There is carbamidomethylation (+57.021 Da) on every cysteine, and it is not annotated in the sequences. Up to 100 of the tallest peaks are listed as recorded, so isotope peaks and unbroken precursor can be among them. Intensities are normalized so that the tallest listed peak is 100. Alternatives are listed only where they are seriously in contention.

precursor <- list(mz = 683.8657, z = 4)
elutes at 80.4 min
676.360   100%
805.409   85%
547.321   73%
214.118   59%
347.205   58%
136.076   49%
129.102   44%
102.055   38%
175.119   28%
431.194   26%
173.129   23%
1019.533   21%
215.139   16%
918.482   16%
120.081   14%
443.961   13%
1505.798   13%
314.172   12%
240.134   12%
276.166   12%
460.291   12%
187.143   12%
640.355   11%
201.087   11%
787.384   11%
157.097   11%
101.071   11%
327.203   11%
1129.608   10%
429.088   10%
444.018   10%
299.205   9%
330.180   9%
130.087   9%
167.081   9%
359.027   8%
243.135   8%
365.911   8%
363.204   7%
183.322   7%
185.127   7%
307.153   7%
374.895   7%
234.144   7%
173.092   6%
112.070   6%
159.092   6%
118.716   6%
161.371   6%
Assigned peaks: 175.119: y1, 276.166: y2, 347.205: y3, 460.291: y4, 547.321: y5, 676.360: y6, 805.409: y7, 918.482: y8, 1019.533: y9, 214.118: b3, 327.203: b4, 640.355: b7, 330.180: y3-NH3, 787.384: y7-H2O, 299.205: a4, 129.102: internal-GV-CO, 157.097: internal-GV, 173.092: internal-AT, 185.127: internal-LA, 187.143: internal-TI-CO, 201.087: internal-AE, 215.139: internal-TI, 243.135: internal-EL, 314.172: internal-LAE, 101.071: immonium Q, 102.055: immonium E, 136.076: immonium Y
Plausible peptides:
1. GGVLAELLEKVEQPSYTIEESIATR [0.99]
Theoretical neutral mass: 2731.4280 Da
Matched intensity: 77%
Bonds covered: 12 of 24
Protein match: Transketolase (tkt, A0A0B7GWP7)
Location: 334-358
Precursor neutral mass: 2731.434 Da
Stretches of unproven order: G1-V3, A5-L7, L8-Y16

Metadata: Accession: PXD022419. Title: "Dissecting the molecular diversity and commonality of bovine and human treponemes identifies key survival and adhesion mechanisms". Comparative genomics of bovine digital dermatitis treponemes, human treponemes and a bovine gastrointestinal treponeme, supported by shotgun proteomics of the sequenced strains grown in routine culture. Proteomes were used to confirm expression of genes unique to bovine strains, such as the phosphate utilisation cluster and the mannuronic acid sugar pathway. Conditions of this sample: material: cell pellet. Enzymatic digestion was performed using trypsin. Spectra were acquired on Q Exactive.